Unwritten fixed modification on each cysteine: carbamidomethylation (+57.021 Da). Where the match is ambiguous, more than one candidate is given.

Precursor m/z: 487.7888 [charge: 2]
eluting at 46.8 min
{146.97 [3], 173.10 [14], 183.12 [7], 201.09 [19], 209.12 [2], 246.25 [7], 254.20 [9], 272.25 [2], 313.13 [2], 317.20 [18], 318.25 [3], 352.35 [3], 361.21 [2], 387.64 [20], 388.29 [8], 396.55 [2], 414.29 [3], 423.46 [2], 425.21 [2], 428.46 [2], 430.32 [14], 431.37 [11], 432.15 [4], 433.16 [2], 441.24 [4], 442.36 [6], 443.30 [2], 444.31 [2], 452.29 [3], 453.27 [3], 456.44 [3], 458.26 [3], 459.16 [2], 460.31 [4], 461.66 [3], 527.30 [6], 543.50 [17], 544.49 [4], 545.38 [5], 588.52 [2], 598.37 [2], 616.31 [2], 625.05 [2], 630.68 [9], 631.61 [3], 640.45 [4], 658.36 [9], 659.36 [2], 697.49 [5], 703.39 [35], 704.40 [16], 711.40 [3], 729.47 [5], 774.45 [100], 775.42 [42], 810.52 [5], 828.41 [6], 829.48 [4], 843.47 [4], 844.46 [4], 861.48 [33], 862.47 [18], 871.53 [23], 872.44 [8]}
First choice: LSACLLAVK - 0.99
Modified residues: only the fixed ones
Elemental formula: C43H79N11O12S
Share of listed intensity explained: 75%
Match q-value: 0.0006
Source protein: Importin N-terminal domain-containing protein (TCDM_07317, V5BAA2)
Protein positions: 369-377
Organism: Trypanosoma cruzi
Measured neutral mass: 973.563 Da
Fragment assignments:
{146.97 [3] "y1", 173.10 [14] "a2", 183.12 [7] "b2-H2O", 201.09 [19] "b2", 209.12 [2] "?", 246.25 [7] "y2", 254.20 [9] "b3-H2O", 272.25 [2] "?", 313.13 [2] "?", 317.20 [18] "y3", 318.25 [3] "?", 352.35 [3] "y6^2", 361.21 [2] "?", 387.64 [20] "y7^2", 388.29 [8] "?", 396.55 [2] "?", 414.29 [3] "?", 423.46 [2] "?", 425.21 [2] "?", 428.46 [2] "?", 430.32 [14] "y4", 431.37 [11] "?", 432.15 [4] "b4", 433.16 [2] "?", 441.24 [4] "?", 442.36 [6] "?", 443.30 [2] "?", 444.31 [2] "?", 452.29 [3] "?", 453.27 [3] "?", 456.44 [3] "?", 458.26 [3] "?", 459.16 [2] "?", 460.31 [4] "?", 461.66 [3] "?", 527.30 [6] "b5-H2O", 543.50 [17] "y5", 544.49 [4] "y5 M+1", 545.38 [5] "b5", 588.52 [2] "?", 598.37 [2] "?", 616.31 [2] "?", 625.05 [2] "?", 630.68 [9] "?", 631.61 [3] "?", 640.45 [4] "?", 658.36 [9] "b6", 659.36 [2] "b6 M+1", 697.49 [5] "?", 703.39 [35] "y6", 704.40 [16] "y6 M+1", 711.40 [3] "b7-H2O", 729.47 [5] "b7", 774.45 [100] "y7", 775.42 [42] "y7 M+1", 810.52 [5] "b8-H2O", 828.41 [6] "b8", 829.48 [4] "b8 M+1", 843.47 [4] "y8-H2O", 844.46 [4] "?", 861.48 [33] "y8", 862.47 [18] "y8 M+1", 871.53 [23] "?", 872.44 [8] "?"}

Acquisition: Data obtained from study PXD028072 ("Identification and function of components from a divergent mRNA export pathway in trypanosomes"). organism=Trypanosoma cruzi Dm28c. Recorded for this sample: strain: Dm28c; treatment: pull-down bait TcSub2. Digestion enzyme: trypsin. MS used: LTQ Orbitrap XL ETD. MS2 resolution: low (0.5 m/z tolerance).